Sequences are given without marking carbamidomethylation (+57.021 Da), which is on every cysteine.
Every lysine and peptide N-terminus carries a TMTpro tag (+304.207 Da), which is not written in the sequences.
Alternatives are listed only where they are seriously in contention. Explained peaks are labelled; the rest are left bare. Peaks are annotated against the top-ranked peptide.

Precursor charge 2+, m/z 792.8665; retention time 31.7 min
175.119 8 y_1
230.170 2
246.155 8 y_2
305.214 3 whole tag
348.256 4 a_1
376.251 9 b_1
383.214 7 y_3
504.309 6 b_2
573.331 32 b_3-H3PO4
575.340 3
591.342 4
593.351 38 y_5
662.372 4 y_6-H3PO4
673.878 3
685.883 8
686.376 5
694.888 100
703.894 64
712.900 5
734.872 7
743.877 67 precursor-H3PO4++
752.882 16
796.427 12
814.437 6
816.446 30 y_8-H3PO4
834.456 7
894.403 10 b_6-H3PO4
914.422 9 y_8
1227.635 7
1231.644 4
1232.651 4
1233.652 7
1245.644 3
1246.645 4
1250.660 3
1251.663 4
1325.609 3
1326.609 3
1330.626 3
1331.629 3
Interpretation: AQS[Phospho]PGS[Phospho]PLHAR
Probability correct: 99%
Modifications: phosphorylation on S3 and phosphorylation on S6; Theoretical neutral mass: 1583.7183 Da; Backbone bonds with an ion: 7 of 10; Protein: Protein Shroom2 (SHROOM2, Q13796); Species: Homo sapiens; Observed mass: 1583.718 Da; Order taken from the database: P4-S6, P7-L8

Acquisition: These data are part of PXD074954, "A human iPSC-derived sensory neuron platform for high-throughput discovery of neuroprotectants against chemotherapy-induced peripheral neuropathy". Sample: Homo sapiens. The sample: run type: fraction series; extract: Fe-NTA phosphopeptide enrichment; fraction: 7. Digestion protease: trypsin. The instrument was Orbitrap Ascend, and the fragmentation method was HCD.